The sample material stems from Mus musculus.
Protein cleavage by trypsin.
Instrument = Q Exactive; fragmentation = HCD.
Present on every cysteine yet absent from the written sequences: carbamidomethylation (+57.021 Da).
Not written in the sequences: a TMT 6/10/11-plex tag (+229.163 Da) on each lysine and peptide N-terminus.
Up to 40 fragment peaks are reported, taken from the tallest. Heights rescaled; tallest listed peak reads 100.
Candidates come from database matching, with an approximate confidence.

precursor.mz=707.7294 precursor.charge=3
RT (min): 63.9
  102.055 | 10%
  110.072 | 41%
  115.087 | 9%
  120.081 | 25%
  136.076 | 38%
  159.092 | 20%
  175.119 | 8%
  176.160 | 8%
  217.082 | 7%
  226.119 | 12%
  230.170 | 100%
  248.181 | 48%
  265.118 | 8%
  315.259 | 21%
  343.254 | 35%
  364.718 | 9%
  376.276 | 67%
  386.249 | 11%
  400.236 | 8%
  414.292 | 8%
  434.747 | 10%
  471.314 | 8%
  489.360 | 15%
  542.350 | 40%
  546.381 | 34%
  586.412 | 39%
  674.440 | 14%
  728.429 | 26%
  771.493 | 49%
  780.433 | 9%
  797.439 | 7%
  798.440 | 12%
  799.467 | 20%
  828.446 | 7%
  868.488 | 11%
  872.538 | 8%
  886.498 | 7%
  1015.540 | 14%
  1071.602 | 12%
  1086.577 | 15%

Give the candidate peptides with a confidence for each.
LAGAWASEAYTPQGLK
Certainty: 0.99

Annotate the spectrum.
102.055 is imm E, 136.076 is imm Y, 159.092 is imm W, 217.082 is internal-SE, 226.119 is internal-PQ, 230.170 is cleaved tag, 265.118 is internal-YT, 315.259 is a1, 343.254 is b1, 376.276 is y1, 386.249 is y5^2+, 414.292 is b2, 471.314 is b3, 489.360 is y2, 542.350 is b4, 546.381 is y3, 674.440 is y4, 728.429 is b5, 771.493 is y5, 799.467 is b6, 868.488 is b7-H2O, 872.538 is y6, 886.498 is b7, 1015.540 is b8, 1086.577 is b9

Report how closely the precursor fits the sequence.
m/z (calc) = 707.7297; error = -0.4 ppm.

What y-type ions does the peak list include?
y1, y2, y3, y4, y5 and y6.

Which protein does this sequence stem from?
Cytochrome c oxidase subunit 7A2-like, mitochondrial (Cox7a2l, Q61387), residues 12 to 27.